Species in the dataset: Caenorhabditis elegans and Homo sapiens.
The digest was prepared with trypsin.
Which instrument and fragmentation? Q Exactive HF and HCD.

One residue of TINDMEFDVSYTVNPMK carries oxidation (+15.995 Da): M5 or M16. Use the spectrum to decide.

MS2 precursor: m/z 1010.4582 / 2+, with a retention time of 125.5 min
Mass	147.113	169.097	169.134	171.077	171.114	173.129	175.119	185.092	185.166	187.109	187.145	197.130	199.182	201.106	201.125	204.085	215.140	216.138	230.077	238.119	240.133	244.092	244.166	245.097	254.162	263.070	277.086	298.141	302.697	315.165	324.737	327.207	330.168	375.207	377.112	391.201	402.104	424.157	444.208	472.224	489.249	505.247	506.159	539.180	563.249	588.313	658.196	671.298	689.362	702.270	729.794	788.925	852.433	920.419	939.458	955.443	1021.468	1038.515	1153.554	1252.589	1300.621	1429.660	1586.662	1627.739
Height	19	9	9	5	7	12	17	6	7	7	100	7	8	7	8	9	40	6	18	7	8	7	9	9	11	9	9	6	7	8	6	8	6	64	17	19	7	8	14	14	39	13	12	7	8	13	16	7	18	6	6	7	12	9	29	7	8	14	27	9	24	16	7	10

Site: M5. Peptide: TINDM[Oxidation]EFDVSYTVNPMK. y3 at 375.207, y4 at 489.249 and y8 at 939.458 can be explained by M5 but not by M16.

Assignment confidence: 99%
Matched peaks: 147.11 (y1), 375.21 (y3), 489.25 (y4), 588.31 (y5), 689.36 (y6), 852.43 (y7), 939.46 (y8), 1038.52 (y9), 1153.55 (y10), 1300.62 (y11), 1429.66 (y12), 215.14 (b2), 444.21 (b4), 472.22 (y4-NH3), 197.13 (b2-H2O), 702.27 (b6-H2O), 187.15 (a2), 169.10 (int. VS-H2O), 173.13 (int. TV-CO), 187.11 (int. VS), 201.13 (int. TV), 230.08 (int. ND), 263.07 (int. DM[Oxidation]), 277.09 (int. M[Oxidation]E), 315.17 (int. TVN), 377.11 (int. NDM[Oxidation]), 539.18 (int. DM[Oxidation]EF)